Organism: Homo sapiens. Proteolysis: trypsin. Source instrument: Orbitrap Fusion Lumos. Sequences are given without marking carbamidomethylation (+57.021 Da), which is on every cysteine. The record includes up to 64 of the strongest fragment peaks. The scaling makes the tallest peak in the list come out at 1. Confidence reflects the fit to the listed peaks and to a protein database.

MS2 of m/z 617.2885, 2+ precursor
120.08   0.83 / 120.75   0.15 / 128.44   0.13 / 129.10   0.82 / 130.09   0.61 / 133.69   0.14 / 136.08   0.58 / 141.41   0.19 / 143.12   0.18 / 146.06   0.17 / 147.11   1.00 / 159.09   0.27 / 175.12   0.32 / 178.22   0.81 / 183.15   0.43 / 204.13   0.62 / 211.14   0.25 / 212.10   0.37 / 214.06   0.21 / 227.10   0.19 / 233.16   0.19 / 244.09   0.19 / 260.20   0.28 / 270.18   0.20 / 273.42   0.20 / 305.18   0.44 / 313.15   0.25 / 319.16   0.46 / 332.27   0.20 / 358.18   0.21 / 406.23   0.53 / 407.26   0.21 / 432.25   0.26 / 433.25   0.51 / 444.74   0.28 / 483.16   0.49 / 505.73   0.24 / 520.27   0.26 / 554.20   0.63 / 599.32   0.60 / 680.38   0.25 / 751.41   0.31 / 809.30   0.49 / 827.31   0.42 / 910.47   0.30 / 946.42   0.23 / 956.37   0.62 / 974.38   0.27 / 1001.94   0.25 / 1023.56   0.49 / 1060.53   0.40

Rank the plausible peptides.
(ac)-MGDHAWSFLK [99%]

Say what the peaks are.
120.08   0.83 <imm. F> / 120.75   0.15 <?> / 128.44   0.13 <?> / 129.10   0.82 <y1-H2O> / 130.09   0.61 <y1-NH3> / 133.69   0.14 <?> / 136.08   0.58 <?> / 141.41   0.19 <?> / 143.12   0.18 <?> / 146.06   0.17 <a1> / 147.11   1.00 <y1> / 159.09   0.27 <imm. W> / 175.12   0.32 <?> / 178.22   0.81 <?> / 183.15   0.43 <?> / 204.13   0.62 <?> / 211.14   0.25 <?> / 212.10   0.37 <?> / 214.06   0.21 <?> / 227.10   0.19 <?> / 233.16   0.19 <?> / 244.09   0.19 <?> / 260.20   0.28 <y2> / 270.18   0.20 <?> / 273.42   0.20 <?> / 305.18   0.44 <?> / 313.15   0.25 <?> / 319.16   0.46 <?> / 332.27   0.20 <?> / 358.18   0.21 <?> / 406.23   0.53 <?> / 407.26   0.21 <y3> / 432.25   0.26 <?> / 433.25   0.51 <?> / 444.74   0.28 <y7 2+> / 483.16   0.49 <b4> / 505.73   0.24 <?> / 520.27   0.26 <?> / 554.20   0.63 <b5> / 599.32   0.60 <?> / 680.38   0.25 <y5> / 751.41   0.31 <y6> / 809.30   0.49 <b7-H2O> / 827.31   0.42 <b7> / 910.47   0.30 <?> / 946.42   0.23 <?> / 956.37   0.62 <b8-H2O> / 974.38   0.27 <b8> / 1001.94   0.25 <?> / 1023.56   0.49 <?> / 1060.53   0.40 <y9>

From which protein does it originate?
ADP/ATP translocase 1 (SLC25A4, P12235), residues 1 to 10.

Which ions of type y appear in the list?
y1, y2, y3, y5, y6, y7 and y9.

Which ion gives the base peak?
m/z 147.11 is labelled y1, which refers to the last residue (K), charge 1+.

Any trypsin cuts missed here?
Count: 0.